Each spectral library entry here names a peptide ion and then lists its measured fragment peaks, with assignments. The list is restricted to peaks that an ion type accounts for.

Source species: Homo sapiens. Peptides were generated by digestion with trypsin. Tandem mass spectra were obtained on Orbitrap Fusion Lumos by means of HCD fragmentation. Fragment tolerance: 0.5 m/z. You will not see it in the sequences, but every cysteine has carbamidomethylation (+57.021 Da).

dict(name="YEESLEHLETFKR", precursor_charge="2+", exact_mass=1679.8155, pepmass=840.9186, MZ=[175.2, 265.1, 293.2, 303.3, 422.2, 450.3, 465.9, 491.2, 509.2, 551.4, 587.1, 594.3, 630.5, 680.4, 681.4, 686.1, 695.1, 750.6, 759.6, 793.5, 794.5, 831.9, 888.4, 930.6, 931.6, 1001.5, 1041.6, 1059.6, 1060.6, 1130.6, 1172.7, 1173.8, 1259.7, 1260.8, 1388.8, 1389.9], rel_int=[0.397, 0.413, 0.521, 0.098, 0.164, 0.092, 0.204, 0.131, 0.161, 0.296, 0.077, 0.103, 0.314, 0.430, 0.090, 0.206, 0.358, 0.096, 0.208, 0.560, 0.133, 0.158, 0.170, 1.000, 0.327, 0.115, 0.085, 0.851, 0.283, 0.094, 0.258, 0.113, 0.375, 0.146, 0.354, 0.146], annotation=["y1", "a2", "b2", "y2", "b3", "y3", "y7++", "b4-H2O", "b4", "y4", "y9++", "a5", "y10++", "y5", "y5 isotope", "y11-H2O++", "y11++", "y12-H2O++", "y12++", "y6", "y6 isotope", "p-H2O++", "b7", "y7", "y7 isotope", "b8", "y8-H2O", "y8", "y8 isotope", "b9", "y9", "y9 isotope", "y10", "y10 isotope", "y11", "y11 isotope"])
Probability correct: 99%